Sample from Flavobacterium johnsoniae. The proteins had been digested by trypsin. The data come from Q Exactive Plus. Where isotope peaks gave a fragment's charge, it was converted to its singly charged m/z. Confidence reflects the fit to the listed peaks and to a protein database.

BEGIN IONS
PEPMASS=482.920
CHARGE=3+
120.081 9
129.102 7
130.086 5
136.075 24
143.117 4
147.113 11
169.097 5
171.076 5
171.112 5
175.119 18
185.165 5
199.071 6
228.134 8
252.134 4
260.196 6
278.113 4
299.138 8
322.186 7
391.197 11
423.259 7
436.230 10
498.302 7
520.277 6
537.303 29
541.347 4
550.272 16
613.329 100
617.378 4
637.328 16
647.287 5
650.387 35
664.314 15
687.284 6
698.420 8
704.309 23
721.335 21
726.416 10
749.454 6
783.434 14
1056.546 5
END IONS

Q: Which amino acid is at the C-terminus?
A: That is arginine (R).

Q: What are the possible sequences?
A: IRIDDLGNNNFR
Conf.: almost certain
Runners-up: n/a

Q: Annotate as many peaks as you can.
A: 175.12 [y1 +R], 322.19 [y2 +F], 436.23 [y3 +N], 550.27 [y4 +N], 664.31 [y5 +N], 721.34 [y6 +G], 498.30 [b4], 613.33 [b5 +D], 726.42 [b6 +L], 783.43 [b7 +G], 647.29 [y5-NH3], 704.31 [y6-NH3], 698.42 [a6], 143.12 [internal LG-CO], 171.11 [internal LG], 120.08 [imm F]

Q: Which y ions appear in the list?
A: y1, y2, y3, y4, y5 and y6.

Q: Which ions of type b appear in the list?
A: b4, b5, b6 and b7.

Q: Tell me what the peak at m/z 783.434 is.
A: The ion b7 gives the peak at m/z 783.434; it corresponds to the first 7 residues (IRIDDLG), charge 1+.

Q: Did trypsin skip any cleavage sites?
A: 1, on the C-terminal side of R2.